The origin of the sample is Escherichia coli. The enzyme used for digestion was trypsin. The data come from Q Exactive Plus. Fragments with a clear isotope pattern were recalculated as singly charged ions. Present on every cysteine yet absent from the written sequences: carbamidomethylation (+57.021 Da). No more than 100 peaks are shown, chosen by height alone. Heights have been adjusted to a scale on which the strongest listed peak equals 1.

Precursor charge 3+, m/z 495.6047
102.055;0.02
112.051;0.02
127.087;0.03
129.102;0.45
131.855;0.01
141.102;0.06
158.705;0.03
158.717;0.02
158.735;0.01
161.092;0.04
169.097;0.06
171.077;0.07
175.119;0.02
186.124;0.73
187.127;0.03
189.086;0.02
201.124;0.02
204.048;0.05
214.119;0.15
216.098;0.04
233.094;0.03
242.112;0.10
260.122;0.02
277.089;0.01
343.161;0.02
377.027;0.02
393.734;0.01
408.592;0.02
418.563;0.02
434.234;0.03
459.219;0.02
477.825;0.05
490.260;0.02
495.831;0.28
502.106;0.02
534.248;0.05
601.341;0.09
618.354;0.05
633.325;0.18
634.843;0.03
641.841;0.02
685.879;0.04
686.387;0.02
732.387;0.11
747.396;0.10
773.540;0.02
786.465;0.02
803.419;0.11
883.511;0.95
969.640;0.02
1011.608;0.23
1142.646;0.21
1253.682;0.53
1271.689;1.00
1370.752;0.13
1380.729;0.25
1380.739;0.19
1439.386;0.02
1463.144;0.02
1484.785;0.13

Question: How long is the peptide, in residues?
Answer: 14 residues long.

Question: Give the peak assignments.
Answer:
175.119,y1 +R
601.341,y6
786.465,y8 +GK
393.734,y8(2+)
883.511,y9 +P
1011.608,y10 +K
1142.646,y11 +M
1271.689,y12 +E
1370.752,y13 +V
685.879,y13(2+)
214.119,b2 +NV
343.161,b3 +E
1253.682,y12-H2O
186.124,a2
102.055,imm(E)
187.127,a2 13C

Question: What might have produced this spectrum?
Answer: {"NVEMKPGKGGQLAR": "99%"}

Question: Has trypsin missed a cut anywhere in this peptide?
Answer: After K8; 1 in total.

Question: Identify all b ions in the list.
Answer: b2 and b3.